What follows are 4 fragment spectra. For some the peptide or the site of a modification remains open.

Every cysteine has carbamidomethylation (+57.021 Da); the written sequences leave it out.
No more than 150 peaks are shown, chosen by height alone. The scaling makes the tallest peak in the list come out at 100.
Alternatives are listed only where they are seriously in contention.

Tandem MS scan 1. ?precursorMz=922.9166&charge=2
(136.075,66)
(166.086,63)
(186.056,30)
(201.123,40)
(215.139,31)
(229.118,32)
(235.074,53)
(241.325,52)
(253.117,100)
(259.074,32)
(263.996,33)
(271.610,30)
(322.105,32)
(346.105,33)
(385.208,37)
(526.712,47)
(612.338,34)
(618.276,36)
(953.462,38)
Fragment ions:
- 166.09: y1
- 253.12: y2
- 229.12: b2
- 385.21: b4
- 612.34: b6
- 953.46: b9
- 201.12: a2
- 235.07: int. M(ox)S
- 322.11: int. M(ox)SS
- 618.28: int. PDEYI
- 136.08: immonium Y
Potential peptides: {"EVVGINPDEYIEM(ox)SSF": "fairly high, 90%"}
Error: +0.0 ppm
Observed mass: 1843.819 Da
Peptide ends: one end was not made by the enzyme
Residues whose order the peaks leave open: E1-V2, V3-G4, I5-N6, P7-E9, Y10-S14

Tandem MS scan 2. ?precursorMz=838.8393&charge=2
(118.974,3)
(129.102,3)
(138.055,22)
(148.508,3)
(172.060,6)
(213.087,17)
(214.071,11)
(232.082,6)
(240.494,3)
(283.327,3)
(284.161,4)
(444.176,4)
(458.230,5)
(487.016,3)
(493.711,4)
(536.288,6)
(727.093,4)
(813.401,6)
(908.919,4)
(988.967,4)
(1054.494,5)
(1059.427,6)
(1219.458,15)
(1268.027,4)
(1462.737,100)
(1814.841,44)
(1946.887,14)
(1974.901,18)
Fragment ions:
- 458.23: y5
- 444.18: b5
- 1059.43: b11
- 1219.46: b12
Potential peptides: {"DGDGVADKDDACPDVAG": "low, 60%"}
Observed mass: 1675.664 Da

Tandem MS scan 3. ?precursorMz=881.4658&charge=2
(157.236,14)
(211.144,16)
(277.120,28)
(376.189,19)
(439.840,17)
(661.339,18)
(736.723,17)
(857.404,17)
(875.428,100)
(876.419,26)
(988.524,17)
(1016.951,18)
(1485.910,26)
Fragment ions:
- 875.43: y8
- 988.52: y9
- 277.12: b2
- 376.19: b3
- 661.34: b5
- 857.40: y8-H2O
- 211.14: int. LP
Potential peptides: {"M(diox)LVWVILPPNFDASK": "low, 40%"}
Observed mass: 1760.917 Da

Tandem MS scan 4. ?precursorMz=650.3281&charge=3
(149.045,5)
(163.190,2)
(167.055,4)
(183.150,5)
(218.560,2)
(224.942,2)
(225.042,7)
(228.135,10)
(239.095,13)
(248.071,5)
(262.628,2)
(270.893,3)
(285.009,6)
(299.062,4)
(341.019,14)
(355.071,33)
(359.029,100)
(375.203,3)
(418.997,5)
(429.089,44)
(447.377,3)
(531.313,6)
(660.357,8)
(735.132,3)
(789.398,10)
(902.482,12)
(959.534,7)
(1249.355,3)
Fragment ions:
- 531.31: y5
- 660.36: y6
- 789.40: y7
- 902.48: y8
- 228.14: b2
- 375.20: b3
Potential peptides: {"LNFPISCSQIEEN(deam)GIVK": "fairly high, 85%"}
Error: +0.7 ppm
Observed mass: 1947.962 Da
Residues whose order the peaks leave open: L1-N2, P4-Q9, N13-K17

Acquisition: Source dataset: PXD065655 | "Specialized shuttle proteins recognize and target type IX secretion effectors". Sample origin: Flavobacterium johnsoniae. Digestion of the proteins employed trypsin. Recorded on Q Exactive Plus. Note that fragments of known charge are reported as if singly charged.